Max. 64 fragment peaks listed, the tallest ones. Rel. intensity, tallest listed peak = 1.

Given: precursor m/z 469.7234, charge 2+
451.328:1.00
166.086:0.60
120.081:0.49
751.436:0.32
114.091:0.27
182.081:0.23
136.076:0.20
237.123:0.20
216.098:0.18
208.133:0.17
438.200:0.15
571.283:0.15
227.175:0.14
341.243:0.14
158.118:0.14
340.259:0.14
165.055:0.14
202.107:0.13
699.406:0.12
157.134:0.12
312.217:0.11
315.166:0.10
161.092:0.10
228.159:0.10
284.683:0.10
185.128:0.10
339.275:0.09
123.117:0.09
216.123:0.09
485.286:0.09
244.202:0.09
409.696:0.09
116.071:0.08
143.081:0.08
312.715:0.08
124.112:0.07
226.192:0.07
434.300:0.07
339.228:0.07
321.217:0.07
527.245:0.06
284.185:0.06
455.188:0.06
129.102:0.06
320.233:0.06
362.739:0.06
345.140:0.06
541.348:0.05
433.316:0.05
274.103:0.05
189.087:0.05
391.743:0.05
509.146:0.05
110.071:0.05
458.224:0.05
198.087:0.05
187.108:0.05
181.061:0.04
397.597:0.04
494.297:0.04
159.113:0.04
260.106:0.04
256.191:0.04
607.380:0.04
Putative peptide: SQVAQGMAF, probability 99%
Chemical formula: C40H63N11O13S; Calculated monoisotopic mass: 937.4328 Da; Mass error: -0.5 ppm; Backbone bonds with an ion: 5 of 8; Source protein: Macrophage colony-stimulating factor 1 receptor (CSF1R, P07333); Taxon: Homo sapiens; Order not shown by the fragments: S1-Q2, A4-G6
Explained peaks:
451.328:1.00 [?]
166.086:0.60 [y1+]
120.081:0.49 [Imm-F]
751.436:0.32 [?]
114.091:0.27 [?]
182.081:0.23 [?]
136.076:0.20 [?]
237.123:0.20 [y2+]
216.098:0.18 [b2+]
208.133:0.17 [?]
438.200:0.15 [?]
571.283:0.15 [b6+]
227.175:0.14 [?]
341.243:0.14 [?]
158.118:0.14 [?]
340.259:0.14 [?]
165.055:0.14 [?]
202.107:0.13 [?]
699.406:0.12 [?]
157.134:0.12 [?]
312.217:0.11 [?]
315.166:0.10 [b3+]
161.092:0.10 [?]
228.159:0.10 [?]
284.683:0.10 [?]
185.128:0.10 [?]
339.275:0.09 [?]
123.117:0.09 [?]
216.123:0.09 [?]
485.286:0.09 [?]
244.202:0.09 [?]
409.696:0.09 [?]
116.071:0.08 [?]
143.081:0.08 [?]
312.715:0.08 [?]
124.112:0.07 [?]
226.192:0.07 [?]
434.300:0.07 [?]
339.228:0.07 [?]
321.217:0.07 [?]
527.245:0.06 [?]
284.185:0.06 [?]
455.188:0.06 [?]
129.102:0.06 [?]
320.233:0.06 [?]
362.739:0.06 [?]
345.140:0.06 [?]
541.348:0.05 [?]
433.316:0.05 [?]
274.103:0.05 [?]
189.087:0.05 [?]
391.743:0.05 [?]
509.146:0.05 [?]
110.071:0.05 [?]
458.224:0.05 [?]
198.087:0.05 [b2-H2O+]
187.108:0.05 [?]
181.061:0.04 [?]
397.597:0.04 [?]
494.297:0.04 [?]
159.113:0.04 [?]
260.106:0.04 [int(GMA)]
256.191:0.04 [?]
607.380:0.04 [?]

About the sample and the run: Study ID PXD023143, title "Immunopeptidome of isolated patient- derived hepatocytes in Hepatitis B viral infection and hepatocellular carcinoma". The sample comes from Homo sapiens. Recorded for this sample: extract: HLA-I bound peptides (immunoprecipitation). Proteolytic digestion was not part of the sample preparation. The peptide ions were fragmented by HCD; the mass spectrometer was Orbitrap Fusion Lumos.